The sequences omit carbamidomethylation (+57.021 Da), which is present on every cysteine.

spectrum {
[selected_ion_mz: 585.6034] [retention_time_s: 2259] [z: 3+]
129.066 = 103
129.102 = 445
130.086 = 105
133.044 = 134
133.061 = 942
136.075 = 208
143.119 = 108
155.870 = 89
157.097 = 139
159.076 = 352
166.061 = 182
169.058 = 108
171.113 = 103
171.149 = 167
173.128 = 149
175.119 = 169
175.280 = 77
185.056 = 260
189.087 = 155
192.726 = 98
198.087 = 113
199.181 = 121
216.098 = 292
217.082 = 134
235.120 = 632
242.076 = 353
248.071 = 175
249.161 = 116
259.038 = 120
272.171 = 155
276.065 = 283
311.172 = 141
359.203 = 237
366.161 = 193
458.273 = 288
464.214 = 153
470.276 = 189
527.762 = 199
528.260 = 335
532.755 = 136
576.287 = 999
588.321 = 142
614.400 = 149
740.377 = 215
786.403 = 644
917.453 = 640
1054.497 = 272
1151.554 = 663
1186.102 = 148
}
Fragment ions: 129.066 = internal GA, 133.044 = C(cam) immonium, 159.076 = internal AS, 175.119 = y1, 198.087 = internal GAS-H2O, 216.098 = internal GAS, 235.120 = internal PH, 248.071 = a2, 272.171 = y2, 276.065 = b2, 359.203 = y3, 366.161 = internal PHM, 458.273 = y4, 527.762 = y9 2+, 576.287 = y10 2+, 740.377 = y14 2+, 786.403 = y7, 917.453 = y8, 1054.497 = y9, 1151.554 = y10
Peptide call: DCGASLPHMAQEVSPR
Confidence in the match: 0.99
Alternatives: none in contention
Formula: C71H115N23O25S2
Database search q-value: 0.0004
Neutral mass: 1753.788 Da

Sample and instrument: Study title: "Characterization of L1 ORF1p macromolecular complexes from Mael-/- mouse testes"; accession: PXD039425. Sample origin: Mus musculus. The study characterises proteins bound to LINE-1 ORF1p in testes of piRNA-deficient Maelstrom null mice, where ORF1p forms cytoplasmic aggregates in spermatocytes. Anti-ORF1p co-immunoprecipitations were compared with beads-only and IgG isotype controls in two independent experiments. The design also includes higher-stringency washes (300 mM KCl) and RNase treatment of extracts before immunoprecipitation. Protease used: trypsin. Instrument used: Q Exactive. Fragmentation used: HCD.